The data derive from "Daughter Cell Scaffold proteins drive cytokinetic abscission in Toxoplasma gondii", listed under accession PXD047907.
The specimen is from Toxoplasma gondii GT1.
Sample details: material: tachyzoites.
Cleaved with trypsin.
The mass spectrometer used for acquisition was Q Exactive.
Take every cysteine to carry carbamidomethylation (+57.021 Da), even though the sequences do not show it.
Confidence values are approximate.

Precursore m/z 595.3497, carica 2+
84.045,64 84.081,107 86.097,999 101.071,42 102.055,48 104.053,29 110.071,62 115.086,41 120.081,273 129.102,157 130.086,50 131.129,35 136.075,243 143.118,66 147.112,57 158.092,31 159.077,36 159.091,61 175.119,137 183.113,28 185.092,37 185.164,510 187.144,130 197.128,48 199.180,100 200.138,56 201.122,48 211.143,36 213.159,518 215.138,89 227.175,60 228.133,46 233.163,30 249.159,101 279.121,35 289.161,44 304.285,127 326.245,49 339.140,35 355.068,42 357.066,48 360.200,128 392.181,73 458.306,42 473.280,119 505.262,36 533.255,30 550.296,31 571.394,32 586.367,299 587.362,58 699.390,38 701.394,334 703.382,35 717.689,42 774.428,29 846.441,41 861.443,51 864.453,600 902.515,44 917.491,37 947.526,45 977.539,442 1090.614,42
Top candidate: VLIYDLLANR
Certainty: 0.99
Modifications: none
Calculated mass: 1188.6867 Da
Error: -1.5 ppm
Cleavages seen: 9 of 9
Order taken from the database: none
Ions assigned: imm. L/I at 86.097; imm. Y at 136.075; y1-NH3 at 158.092; y1 at 175.119; a2 at 185.164; internal LI-CO at 199.180; b2 at 213.159; internal LI at 227.175; y2 at 289.161; b3 at 326.245; y3 at 360.200; internal IYD at 392.181; y4 at 473.280; internal LIYD at 505.262; y5 at 586.367; y6 at 701.394; y7-H2O at 846.441; y7 at 864.453; y8 at 977.539; y9 at 1090.614